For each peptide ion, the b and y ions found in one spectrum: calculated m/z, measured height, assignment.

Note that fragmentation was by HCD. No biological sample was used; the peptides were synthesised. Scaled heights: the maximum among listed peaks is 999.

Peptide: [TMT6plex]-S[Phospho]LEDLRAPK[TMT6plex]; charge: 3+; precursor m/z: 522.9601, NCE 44
237.1679 | 90 (y2²⁺); 350.7370 | 30 (y4²⁺); 376.2757 | 230 (y1);
397.1686 | 40 (b1); 407.2790 | 999 (y5²⁺); 464.7925 | 40 (y6²⁺);
473.3285 | 350 (y2); 529.3138 | 20 (y7²⁺); 544.3656 | 160 (y3);
585.8558 | 10 (y8²⁺); 639.2952 | 10 (b3); 754.3221 | 50 (b4)

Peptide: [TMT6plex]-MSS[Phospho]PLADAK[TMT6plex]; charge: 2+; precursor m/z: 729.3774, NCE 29
361.2107 | 250 (b1); 376.2757 | 340 (y1); 447.3128 | 759 (y2);
448.2427 | 100 (b2); 562.3398 | 130 (y3); 615.2411 | 70 (b3);
633.3769 | 150 (y4); 825.3779 | 40 (b5); 843.5137 | 999 (y6);
1011.4420 | 140 (b7); 1097.5441 | 30 (y8)

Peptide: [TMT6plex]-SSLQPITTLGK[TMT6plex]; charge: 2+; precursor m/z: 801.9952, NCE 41
317.2022 | 370 (b1); 376.2757 | 230 (y1); 404.2343 | 879 (b2);
433.2972 | 529 (y2); 517.3184 | 729 (b3); 546.3813 | 280 (y3);
645.3769 | 999 (b4); 647.4290 | 240 (y4); 742.4297 | 60 (b5);
748.4766 | 330 (y5); 855.5137 | 110 (b6); 861.5607 | 60 (y6);
956.5614 | 60 (b7); 958.6135 | 420 (y7); 1057.6091 | 40 (b8);
1086.6720 | 20 (y8); 1170.6931 | 10 (b9)

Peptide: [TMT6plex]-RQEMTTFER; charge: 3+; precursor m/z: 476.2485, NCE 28
175.1190 | 749 (y1); 193.6393 | 110 (b1²⁺); 226.1186 | 20 (y3²⁺);
257.6686 | 100 (b2²⁺); 276.6425 | 30 (y4²⁺); 304.1616 | 40 (y2);
322.1899 | 460 (b3²⁺); 327.1663 | 30 (y5²⁺); 386.2713 | 40 (b1);
387.7101 | 100 (b4²⁺); 438.2340 | 90 (b5²⁺); 451.2299 | 140 (y3);
488.7578 | 320 (b6²⁺); 552.2776 | 210 (y4); 562.2920 | 380 (b7²⁺);
626.8133 | 999 (b8²⁺); 653.3253 | 250 (y5); 784.3658 | 140 (y6);
913.4084 | 20 (y7); 1041.4669 | 20 (y8)

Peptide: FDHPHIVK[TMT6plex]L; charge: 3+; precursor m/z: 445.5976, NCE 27
132.1019 | 130 (y1); 263.1026 | 130 (b2); 317.6403 | 150 (b5²⁺);
374.1823 | 230 (b6²⁺); 400.1616 | 200 (b3); 419.7892 | 150 (y5²⁺);
423.7165 | 110 (b7²⁺); 468.3156 | 490 (y6²⁺); 489.3598 | 999 (y2);
536.8451 | 120 (y7²⁺); 588.4282 | 669 (y3); 594.3585 | 280 (y8²⁺);
602.3455 | 80 (b8²⁺); 634.2732 | 549 (b5); 701.5123 | 170 (y4);
747.3573 | 140 (b6); 838.5712 | 70 (y5); 935.6240 | 40 (y6)

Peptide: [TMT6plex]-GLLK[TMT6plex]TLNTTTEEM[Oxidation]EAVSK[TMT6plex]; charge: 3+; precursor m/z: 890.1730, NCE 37
287.1917 | 90 (b1); 376.2757 | 609 (y1); 400.2757 | 180 (b2);
435.8125 | 220 (b4²⁺); 463.3078 | 999 (y2); 486.3363 | 210 (b5²⁺);
513.3598 | 100 (b3); 542.8784 | 260 (b6²⁺); 562.3762 | 539 (y3);
599.8998 | 579 (b7²⁺); 633.4133 | 500 (y4); 650.4236 | 300 (b8²⁺);
700.9475 | 430 (b9²⁺); 751.4713 | 180 (b10²⁺); 762.4559 | 430 (y5);
815.9926 | 639 (b11²⁺); 870.6177 | 90 (b4); 880.5139 | 689 (b12²⁺);
971.6653 | 120 (b5); 1018.5529 | 110 (b14²⁺); 1103.6057 | 150 (b16²⁺)

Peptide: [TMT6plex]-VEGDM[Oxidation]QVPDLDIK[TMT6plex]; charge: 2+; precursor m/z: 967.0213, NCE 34
329.2386 | 310 (b1); 376.2757 | 519 (y1); 458.2812 | 310 (b2);
489.3598 | 999 (y2); 515.3027 | 80 (b3); 604.3867 | 170 (y3);
630.3297 | 719 (b4); 717.4708 | 400 (y4); 777.3651 | 60 (b5);
832.4977 | 40 (y5); 905.4236 | 160 (b6); 929.5505 | 909 (y6);
1004.4920 | 110 (b7); 1028.6189 | 120 (y7); 1156.6775 | 30 (y8);
1216.5718 | 30 (b9); 1444.6827 | 20 (b11)